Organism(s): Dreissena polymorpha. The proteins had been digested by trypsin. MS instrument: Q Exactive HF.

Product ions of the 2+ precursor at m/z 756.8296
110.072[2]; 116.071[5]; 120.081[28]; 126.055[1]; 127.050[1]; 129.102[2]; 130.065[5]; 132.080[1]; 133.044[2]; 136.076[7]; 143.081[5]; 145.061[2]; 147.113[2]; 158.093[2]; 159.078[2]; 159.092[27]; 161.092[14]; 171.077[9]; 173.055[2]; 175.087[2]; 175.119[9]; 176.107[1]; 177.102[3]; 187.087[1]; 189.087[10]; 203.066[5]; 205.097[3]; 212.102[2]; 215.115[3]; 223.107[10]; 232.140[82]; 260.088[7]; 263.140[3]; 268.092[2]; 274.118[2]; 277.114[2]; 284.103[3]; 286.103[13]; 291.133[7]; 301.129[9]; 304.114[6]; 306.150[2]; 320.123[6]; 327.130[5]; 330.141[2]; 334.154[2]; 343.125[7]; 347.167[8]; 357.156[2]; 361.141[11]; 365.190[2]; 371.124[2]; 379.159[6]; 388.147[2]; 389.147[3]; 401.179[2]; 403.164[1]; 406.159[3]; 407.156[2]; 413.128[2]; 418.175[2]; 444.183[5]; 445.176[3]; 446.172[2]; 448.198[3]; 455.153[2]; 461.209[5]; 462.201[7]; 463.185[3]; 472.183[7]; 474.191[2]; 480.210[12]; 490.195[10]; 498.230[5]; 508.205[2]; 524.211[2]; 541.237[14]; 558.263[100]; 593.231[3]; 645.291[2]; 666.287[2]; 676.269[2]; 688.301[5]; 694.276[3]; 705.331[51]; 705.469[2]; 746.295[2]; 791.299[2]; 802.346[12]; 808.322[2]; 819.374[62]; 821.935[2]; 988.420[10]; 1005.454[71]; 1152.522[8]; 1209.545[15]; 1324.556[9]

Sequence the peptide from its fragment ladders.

Precursor m/z 756.8296, charge 2+, neutral mass 1511.645 Da.

y series, read from the C-terminus, beginning at water plus a proton (19.018):
y1 175.119: +156.101 = R
y2 232.140: +57.021 = G
y3 347.167: +115.027 = D
y4 461.209: +114.042 = N
y5 558.263: +97.054 = P
y6 705.331: +147.068 = F
y7 819.374: +114.043 = N
y8 1005.454: +186.080 = W
y9 1152.522: +147.068 = F
y10 1209.545: +57.023 = G
The whole peptide (MH+) lies 303.11 above the last y ion, matching a stretch that the mass alone does not identify

b ladder as read from the N-terminus, with a proton (1.007) as the base:
b2 189.087: +188.080 = maybe G + M, or S + T; order not shown
b3 304.114: +115.027 = D
b5 508.205: +204.091 = maybe F + G; order not shown
b6 694.276: +186.071 = W
b7 808.322: +114.046 = N

These singly charged ions give only part of the sequence: (188.080 Da)DGFWNFPNDGR.

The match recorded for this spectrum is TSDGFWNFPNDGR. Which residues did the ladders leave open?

- TS: calculated 188.080, observed 188.080
Whole peptide: calculated 1511.643 Da, measured 1511.645.

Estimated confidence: 99%
Assignments: {"imm. F": 120.081, "int. DG-CO": 145.061, "y1-NH3": 158.093, "imm. W": 159.092, "a2": 161.092, "b2-H2O": 171.077, "int. DG": 173.055, "y1": 175.119, "int. GF-CO": 177.102, "b2": 189.087, "int. SD": 203.066, "int. GF": 205.097, "int. PN": 212.102, "y2-NH3": 215.115, "y2": 232.140, "int. SDG": 260.088, "b3-H2O": 286.103, "int. WN": 301.129, "b3": 304.114, "int. DGF": 320.123, "int. PND": 327.130, "y3-NH3": 330.141, "int. FW": 334.154, "b4-H2O": 343.125, "y3": 347.167, "int. SDGF": 407.156, "y4-NH3": 444.183, "int. FWN": 448.198, "y4": 461.209, "a5": 480.210, "b5-H2O": 490.195, "b5": 508.205, "y5-NH3": 541.237, "y5": 558.263, "a6": 666.287, "b6-H2O": 676.269, "y6-NH3": 688.301, "b6": 694.276, "y6": 705.331, "b7-NH3": 791.299, "y7-NH3": 802.346, "b7": 808.322, "y7": 819.374, "y8-NH3": 988.420, "y8": 1005.454, "y9": 1152.522, "y10": 1209.545}